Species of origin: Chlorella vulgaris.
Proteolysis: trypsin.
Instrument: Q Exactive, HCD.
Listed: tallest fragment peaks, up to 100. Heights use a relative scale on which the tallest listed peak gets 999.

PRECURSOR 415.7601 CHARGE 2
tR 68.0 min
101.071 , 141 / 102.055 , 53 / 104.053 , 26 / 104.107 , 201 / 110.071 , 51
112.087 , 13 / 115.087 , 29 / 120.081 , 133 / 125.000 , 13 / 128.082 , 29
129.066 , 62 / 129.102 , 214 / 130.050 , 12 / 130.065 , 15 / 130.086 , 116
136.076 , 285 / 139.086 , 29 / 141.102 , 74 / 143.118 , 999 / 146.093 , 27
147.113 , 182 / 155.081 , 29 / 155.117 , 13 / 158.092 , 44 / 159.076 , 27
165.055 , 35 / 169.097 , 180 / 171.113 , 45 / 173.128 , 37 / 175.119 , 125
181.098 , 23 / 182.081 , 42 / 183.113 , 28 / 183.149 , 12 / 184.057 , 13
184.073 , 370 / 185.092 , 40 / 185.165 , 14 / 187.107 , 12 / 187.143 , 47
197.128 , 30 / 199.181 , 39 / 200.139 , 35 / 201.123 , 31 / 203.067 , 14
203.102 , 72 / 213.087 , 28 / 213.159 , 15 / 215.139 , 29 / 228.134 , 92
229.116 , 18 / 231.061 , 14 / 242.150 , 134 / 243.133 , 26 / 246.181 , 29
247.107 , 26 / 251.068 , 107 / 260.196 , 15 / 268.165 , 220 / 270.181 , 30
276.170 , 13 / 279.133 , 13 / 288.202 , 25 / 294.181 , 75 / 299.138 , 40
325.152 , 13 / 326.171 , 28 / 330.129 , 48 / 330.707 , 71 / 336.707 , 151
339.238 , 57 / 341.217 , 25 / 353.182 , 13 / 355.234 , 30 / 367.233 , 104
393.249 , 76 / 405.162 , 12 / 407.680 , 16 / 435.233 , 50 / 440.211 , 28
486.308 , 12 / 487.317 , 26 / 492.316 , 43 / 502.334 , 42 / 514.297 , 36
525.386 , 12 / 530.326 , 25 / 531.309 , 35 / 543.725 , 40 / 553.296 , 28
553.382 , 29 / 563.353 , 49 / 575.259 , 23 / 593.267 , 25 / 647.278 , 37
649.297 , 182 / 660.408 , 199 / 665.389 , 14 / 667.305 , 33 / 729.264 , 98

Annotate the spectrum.
y1 147.11
y2 294.18
y3 393.25
y4 492.32
y5 563.35
y6 660.41
y6^2+ 330.71
b1 171.11
b2 268.17
y1-H2O 129.10
y1-NH3 130.09
y2-H2O 276.17
a1 143.12
internal AVV 270.18
internal PAVV 367.23
internal PAVVF 514.30
imm(F) 120.08

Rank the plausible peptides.
(cam)-LPAVVFK
Assignment confidence: fairly confident

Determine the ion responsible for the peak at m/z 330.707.
m/z 330.707 is identified as y6^2+, representing the last 6 residues (PAVVFK), charge 2+.

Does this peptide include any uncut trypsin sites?
The peptide contains none.

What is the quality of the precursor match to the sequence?
Error -0.6 ppm vs. calculated m/z 415.7604.

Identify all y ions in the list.
y1, y2, y3, y4, y5 and y6.